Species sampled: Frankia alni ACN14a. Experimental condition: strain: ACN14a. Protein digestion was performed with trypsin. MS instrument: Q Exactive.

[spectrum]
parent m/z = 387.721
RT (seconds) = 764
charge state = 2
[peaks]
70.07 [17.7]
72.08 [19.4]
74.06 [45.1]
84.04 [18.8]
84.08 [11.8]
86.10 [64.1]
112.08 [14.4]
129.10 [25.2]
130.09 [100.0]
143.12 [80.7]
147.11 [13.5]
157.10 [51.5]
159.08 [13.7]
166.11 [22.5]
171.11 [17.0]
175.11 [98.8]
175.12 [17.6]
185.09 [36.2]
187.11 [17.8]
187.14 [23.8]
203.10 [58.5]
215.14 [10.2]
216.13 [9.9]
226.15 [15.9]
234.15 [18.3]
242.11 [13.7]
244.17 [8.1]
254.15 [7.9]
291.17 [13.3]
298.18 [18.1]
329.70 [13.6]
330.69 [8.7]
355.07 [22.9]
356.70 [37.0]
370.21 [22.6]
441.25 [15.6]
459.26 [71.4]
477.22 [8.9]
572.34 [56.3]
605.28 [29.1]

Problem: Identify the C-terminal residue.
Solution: Residue: lysine (K).

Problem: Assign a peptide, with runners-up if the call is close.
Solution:
1. TTLAPGSK | secure

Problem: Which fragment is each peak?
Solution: 70.07 -> imm. P, 74.06 -> a1, 84.08 -> imm. K-NH3, 86.10 -> imm. L/I, 129.10 -> y1-H2O, 130.09 -> y1-NH3, 147.11 -> y1, 175.11 -> a2, 185.09 -> b2-H2O, 187.14 -> internal TL-CO, 203.10 -> b2, 215.14 -> internal TL, 216.13 -> y2-H2O, 234.15 -> y2, 242.11 -> internal PGS, 291.17 -> y3, 298.18 -> b3-H2O, 370.21 -> y4-H2O, 441.25 -> y5-H2O, 459.26 -> y5, 572.34 -> y6

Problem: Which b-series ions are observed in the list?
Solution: b2.

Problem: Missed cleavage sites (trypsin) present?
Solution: No.